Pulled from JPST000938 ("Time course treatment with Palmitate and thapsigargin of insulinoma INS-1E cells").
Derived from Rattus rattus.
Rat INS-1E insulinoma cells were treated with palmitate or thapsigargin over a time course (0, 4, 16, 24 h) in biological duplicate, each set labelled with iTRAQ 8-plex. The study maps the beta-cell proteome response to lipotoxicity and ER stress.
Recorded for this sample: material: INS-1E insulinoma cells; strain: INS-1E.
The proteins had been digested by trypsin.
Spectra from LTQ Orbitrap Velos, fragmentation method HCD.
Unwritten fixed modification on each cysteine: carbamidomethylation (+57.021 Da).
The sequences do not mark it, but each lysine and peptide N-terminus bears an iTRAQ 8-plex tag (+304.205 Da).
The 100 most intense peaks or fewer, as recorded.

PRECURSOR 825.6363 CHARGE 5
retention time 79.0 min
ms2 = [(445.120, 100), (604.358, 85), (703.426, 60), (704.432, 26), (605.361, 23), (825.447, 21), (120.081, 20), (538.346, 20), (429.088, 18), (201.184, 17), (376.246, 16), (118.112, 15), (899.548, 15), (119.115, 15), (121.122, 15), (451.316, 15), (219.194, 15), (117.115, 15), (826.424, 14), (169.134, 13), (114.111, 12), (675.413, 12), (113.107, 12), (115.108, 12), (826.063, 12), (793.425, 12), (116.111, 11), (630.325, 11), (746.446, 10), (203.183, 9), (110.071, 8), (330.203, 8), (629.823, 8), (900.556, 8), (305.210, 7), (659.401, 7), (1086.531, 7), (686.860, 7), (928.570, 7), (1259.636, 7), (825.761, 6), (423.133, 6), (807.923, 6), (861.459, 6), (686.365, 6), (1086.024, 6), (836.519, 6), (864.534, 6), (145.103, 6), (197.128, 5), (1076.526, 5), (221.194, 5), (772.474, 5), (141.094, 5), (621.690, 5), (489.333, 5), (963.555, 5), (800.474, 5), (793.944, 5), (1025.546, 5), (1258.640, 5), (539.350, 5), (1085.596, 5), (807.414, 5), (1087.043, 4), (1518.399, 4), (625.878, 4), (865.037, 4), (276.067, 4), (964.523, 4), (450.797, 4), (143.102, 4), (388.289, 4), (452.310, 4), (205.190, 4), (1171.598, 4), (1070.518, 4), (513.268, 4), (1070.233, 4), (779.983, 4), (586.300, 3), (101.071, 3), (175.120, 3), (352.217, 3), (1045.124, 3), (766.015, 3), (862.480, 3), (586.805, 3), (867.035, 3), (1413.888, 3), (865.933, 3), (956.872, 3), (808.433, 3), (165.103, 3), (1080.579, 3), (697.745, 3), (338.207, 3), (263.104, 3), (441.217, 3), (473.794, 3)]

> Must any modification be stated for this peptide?
None.

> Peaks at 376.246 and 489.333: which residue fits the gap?
Spacing 113.087 -> leucine or isoleucine (L/I), residue mass 113.084.

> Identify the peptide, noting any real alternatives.
ALDVPVPEKIGVFCDFDGGQLSFYDAHSK
ID confidence: almost certain, 99%

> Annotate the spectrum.
101.071 = imm Q, 110.071 = imm H, 113.107 = tag reporter, 114.111 = tag reporter, 115.108 = tag reporter, 116.111 = tag reporter, 117.115 = tag reporter, 118.112 = tag reporter, 119.115 = tag reporter, 121.122 = tag reporter, 305.210 = intact tag, 338.207 = y3^2+, 376.246 = b1, 423.133 = internal-FCD, 451.316 = y1, 489.333 = b2, 538.346 = y2, 539.350 = y2 isotope, 586.300 = y7^2+, 586.805 = y7^2+ isotope, 604.358 = b3, 605.361 = b3 isotope, 629.823 = y8^2+, 630.325 = y8^2+ isotope, 659.401 = internal-PEK, 675.413 = y3, 686.365 = y9^2+, 686.860 = y9^2+ isotope, 703.426 = b4, 704.432 = b4 isotope, 746.446 = y4, 772.474 = a5, 800.474 = b5, 807.414 = y12^2+, 807.923 = y12^2+ isotope, 808.433 = y12^2+ 2nd isotope, 861.459 = y5, 864.534 = b11^2+, 865.037 = b11^2+ isotope, 899.548 = b6, 900.556 = b6 isotope, 928.570 = internal-PEKIGV, 1171.598 = y7, 1258.640 = y8, 1259.636 = y8 isotope

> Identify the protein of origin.
Fibronectin type III and SPRY domain containing 1-like (Fsd1l, A0A0G2JZ60, Rattus norvegicus), residues 421 to 449.

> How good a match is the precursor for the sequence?
The theoretical m/z is 825.6371, which gives an error of -1.0 ppm.

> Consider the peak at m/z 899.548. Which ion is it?
m/z 899.548 is identified as b6, representing the first 6 residues (ALDVPV), charge 1+.

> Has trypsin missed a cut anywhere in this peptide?
Uncut after K9; total 1.